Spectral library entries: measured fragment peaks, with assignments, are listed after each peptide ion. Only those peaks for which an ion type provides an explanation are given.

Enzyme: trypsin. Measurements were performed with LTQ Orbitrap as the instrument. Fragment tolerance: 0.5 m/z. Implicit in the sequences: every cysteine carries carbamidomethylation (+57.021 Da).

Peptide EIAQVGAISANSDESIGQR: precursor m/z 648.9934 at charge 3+
303.11   15 y2
360.13   92 y3
361.15   9 y3 13C
473.14   18 y4
503.36   11 y9²⁺
523.04   33 b5-H2O
538.87   11 y10²⁺
541.16   15 b5
560.20   27 y5
571.18   10 b12²⁺
580.17   10 b6-H2O
582.23   53 y11²⁺
638.63   51 y12²⁺
669.05   15 b7
689.31   13 y6
702.74   47 y14²⁺
752.38   32 y15²⁺
782.16   44 b8
783.26   17 b8 13C
784.35   100 b16-H2O²⁺
793.63   13 b16²⁺
804.19   17 y7
891.34   10 y8
1005.33   14 y9
ID confidence: very strong

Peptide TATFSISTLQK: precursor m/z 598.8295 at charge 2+
275.31   3 y2
388.34   2 y3
403.12   6 b4-H2O
404.17   1 b4-H2O 13C
421.18   3 b4
489.41   15 y4
490.33   5 y4 13C
504.12   25 y9-H2O²⁺ or y9-NH3²⁺
512.76   11 y9²⁺
576.32   24 y5
577.34   7 y5 13C
590.02   100 precursor-H2O²⁺
603.23   3 b6-H2O
621.18   6 b6
622.22   1 b6 13C
689.43   11 y6
708.20   6 b7
776.39   17 y7
777.43   6 y7 13C
923.45   10 y8
924.55   4 y8 13C
1024.54   14 y9
1025.52   4 y9 13C
1032.39   3 b10-H2O
1050.40   7 b10
1051.55   4 b10 13C
ID confidence: very strong

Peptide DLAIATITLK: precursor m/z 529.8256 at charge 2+
201.05   20 a2
228.96   26 b2
300.12   33 b3
361.24   11 y3
385.25   5 a4
413.02   69 b4
414.19   13 b4 13C
416.08   11 y8²⁺
466.33   5 b5-H2O
474.30   8 y4
484.23   21 b5
485.24   7 b5 13C
520.65   26 precursor-H2O²⁺
575.56   15 y5
585.35   11 b6
586.48   5 b6 13C
646.35   100 y6
647.52   29 y6 13C
698.27   8 b7
759.60   42 y7
760.64   14 y7 13C
812.47   6 y8-H2O
830.35   54 y8
831.34   24 y8 13C
ID confidence: very strong

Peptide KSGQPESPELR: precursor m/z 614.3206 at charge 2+
288.16   48 y2
384.04   18 b4-NH3
385.14   3 b4-NH3 13C
401.13   8 b4
414.29   3 y7²⁺
514.33   10 y4
515.52   4 y4 13C
601.30   27 y5
602.32   11 y5 13C
605.61   65 precursor-H2O²⁺
627.27   10 b6
628.24   3 b6 13C
827.31   100 y7
828.28   40 y7 13C
922.37   4 b9-H2O
940.30   80 b9
941.29   34 b9 13C
955.37   5 y8
1012.43   15 y9
1013.37   8 y9 13C
1081.37   3 y10-H2O
1099.40   35 y10
1100.37   22 y10 13C
ID confidence: very strong

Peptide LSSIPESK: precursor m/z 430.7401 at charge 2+
172.96   7 a2
182.96   7 b2-H2O
200.91   23 b2
234.00   6 y2
321.77   47 y6-H2O²⁺
421.82   100 precursor-H2O²⁺
460.14   37 y4
461.26   9 y4 13C
573.16   5 y5
627.20   4 b6
642.20   9 y6-H2O
660.27   70 y6
661.33   22 y6 13C
747.27   10 y7
748.24   2 y7 13C
ID confidence: very strong